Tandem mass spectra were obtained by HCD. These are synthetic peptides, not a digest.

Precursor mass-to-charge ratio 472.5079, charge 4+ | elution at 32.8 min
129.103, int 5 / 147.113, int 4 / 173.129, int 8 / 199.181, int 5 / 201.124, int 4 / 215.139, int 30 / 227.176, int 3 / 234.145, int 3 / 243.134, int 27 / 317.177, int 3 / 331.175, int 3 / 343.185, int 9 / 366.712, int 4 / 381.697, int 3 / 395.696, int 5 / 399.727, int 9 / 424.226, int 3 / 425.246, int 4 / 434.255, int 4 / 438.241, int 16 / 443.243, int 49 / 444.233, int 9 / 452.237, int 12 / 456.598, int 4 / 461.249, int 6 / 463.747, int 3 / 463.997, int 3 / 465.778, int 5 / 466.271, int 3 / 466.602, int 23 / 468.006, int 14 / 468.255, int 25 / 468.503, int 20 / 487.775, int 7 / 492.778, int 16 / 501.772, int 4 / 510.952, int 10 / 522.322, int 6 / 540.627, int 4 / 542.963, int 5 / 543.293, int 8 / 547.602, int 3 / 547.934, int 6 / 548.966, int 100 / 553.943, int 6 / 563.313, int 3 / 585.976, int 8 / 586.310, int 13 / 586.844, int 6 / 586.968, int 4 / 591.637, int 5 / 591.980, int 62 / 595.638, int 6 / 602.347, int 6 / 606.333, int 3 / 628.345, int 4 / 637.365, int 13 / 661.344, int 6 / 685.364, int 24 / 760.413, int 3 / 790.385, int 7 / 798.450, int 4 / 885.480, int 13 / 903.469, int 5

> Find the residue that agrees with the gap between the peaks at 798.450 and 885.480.
The residue matching the gap of 87.030 is serine (S), residue mass 87.032.

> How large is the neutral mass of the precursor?
Using (m/z − 1.00728) × 4, the mass is 1886.002 Da.

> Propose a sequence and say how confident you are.
LENYRNLVSLGGHSISK, 99%

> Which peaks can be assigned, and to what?
y1: 147.113
y2: 234.145
y6: 628.345
y7: 685.364
y7^2: 343.185
y8: 798.450
y8^2: 399.727
y9: 885.480
y9^2: 443.243
y10^2: 492.778
y13^3: 456.598
y14^3: 510.952
y15^3: 548.966
y16^3: 591.980
y16^4: 444.233
b2: 243.134
b6: 790.385
b6^2: 395.696
b7: 903.469
b7^2: 452.237
b8^2: 501.772
y1-H2O: 129.103
a2: 215.139
prec-H2O^4: 468.006
prec-NH3^4: 468.255
internal-SL-CO: 173.129
internal-SL: 201.124
prec-NH3^4 isotope: 468.503